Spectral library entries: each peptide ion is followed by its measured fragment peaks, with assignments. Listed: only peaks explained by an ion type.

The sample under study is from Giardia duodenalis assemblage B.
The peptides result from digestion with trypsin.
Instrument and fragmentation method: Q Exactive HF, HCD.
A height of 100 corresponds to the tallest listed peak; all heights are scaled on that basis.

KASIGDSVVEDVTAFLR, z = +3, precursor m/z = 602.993
175.119	35 = y1
344.146	15 = int. VED
435.274	24 = y3
506.308	39 = y4
607.358	100 = y5
641.329	9 = b7-18
659.339	22 = b7
706.424	25 = y6
730.414	10 = a8
740.389	14 = b8-18
758.408	60 = b8
821.452	44 = y7
857.471	23 = b9
950.496	39 = y8
1049.563	9 = y9
1101.542	35 = b11
Confidence: 0.99

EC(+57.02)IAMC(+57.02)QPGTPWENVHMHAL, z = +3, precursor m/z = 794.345
185.128	10 = y2-18
186.123	10 = int. NV-28
209.104	12 = int. HA
214.119	16 = int. NV
226.119	13 = int. QP
272.070	75 = b2-18
289.096	65 = int. C(+57.02)Q
290.080	75 = b2
292.078	18 = int. MC(+57.02)
340.198	21 = y3
363.115	14 = int. AMC(+57.02)
385.152	79 = b3-18
403.165	26 = b3
420.136	16 = int. MC(+57.02)Q
456.189	77 = b4-18
474.201	19 = b4
491.171	11 = int. AMC(+57.02)Q
587.231	15 = b5-18
605.244	10 = b5
608.299	42 = y5
617.296	48 = y10^2+
735.852	12 = y13-18^2+
736.344	12 = y13-17^2+
744.856	48 = y13^2+
950.451	25 = y8
1136.530	12 = y9
1233.584	100 = y10
1488.703	68 = y13
Confidence: 0.99

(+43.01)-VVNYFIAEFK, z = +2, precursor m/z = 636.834
115.087	100 = a1
120.081	50 = imm. F
129.102	18 = y1-18
130.086	10 = y1-17
136.076	18 = imm. Y
143.081	89 = b1
147.112	13 = y1
201.085	4 = int. AE
214.118	18 = int. VN
214.155	5 = a2
233.165	3 = int. FI-28
242.149	19 = b2
250.119	10 = int. NY-28
261.159	6 = int. FI
276.170	3 = y2-18
278.114	8 = int. NY
294.181	29 = y2
332.198	5 = int. FIA
356.193	12 = b3
377.181	8 = int. VNY
405.214	9 = y3-18
423.223	10 = y3
425.181	14 = int. NYF
461.239	5 = int. FIAE
476.246	3 = y4-18
494.262	32 = y4
495.257	3 = int. YFIA
519.257	11 = b4
538.264	5 = int. NYFI
607.346	25 = y5
754.415	29 = y6
917.471	17 = y7
1014.489	3 = y8-17
1031.520	28 = y8
1113.555	5 = y9-17
1130.584	14 = y9
Confidence: 0.90